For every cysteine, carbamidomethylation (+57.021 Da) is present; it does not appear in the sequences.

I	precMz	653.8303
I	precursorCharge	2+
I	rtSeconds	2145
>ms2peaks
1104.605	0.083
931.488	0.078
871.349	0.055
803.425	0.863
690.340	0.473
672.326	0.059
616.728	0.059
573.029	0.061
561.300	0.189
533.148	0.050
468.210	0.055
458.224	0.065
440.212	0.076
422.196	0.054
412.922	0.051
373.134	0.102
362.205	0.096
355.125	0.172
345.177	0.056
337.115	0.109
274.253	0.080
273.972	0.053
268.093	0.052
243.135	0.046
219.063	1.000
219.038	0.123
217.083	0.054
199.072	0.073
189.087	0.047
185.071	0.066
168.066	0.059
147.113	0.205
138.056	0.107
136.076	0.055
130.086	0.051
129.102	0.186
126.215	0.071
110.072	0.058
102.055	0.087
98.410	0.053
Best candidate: ESSSIIEAQNTK (prob. 99%)
Mods: none
Chemical formula: C53H91N15O23
Matched intensity: 49%
Protein: Restin homolog (CLIP-190, Q9VJE5)
Position in protein: 1249-1260
Precursor neutral mass: 1305.646 Da
Order not fixed by the main ion series: E1-S2, S3-I5, A8-Q9, N10-T11
Marked peaks: [(102.06, "a1"), (129.10, "y1-H2O"), (130.09, "y1-NH3"), (147.11, "y1"), (189.09, "a2"), (199.07, "b2-H2O"), (217.08, "b2"), (243.14, "internal IE"), (345.18, "y3-NH3"), (362.21, "y3"), (373.13, "b4-H2O"), (561.30, "y5"), (672.33, "y6-H2O"), (690.34, "y6"), (803.43, "y7")]

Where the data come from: Origin (species): Drosophila melanogaster. Digested with trypsin. Recorded with HCD fragmentation (instrument: Q Exactive HF).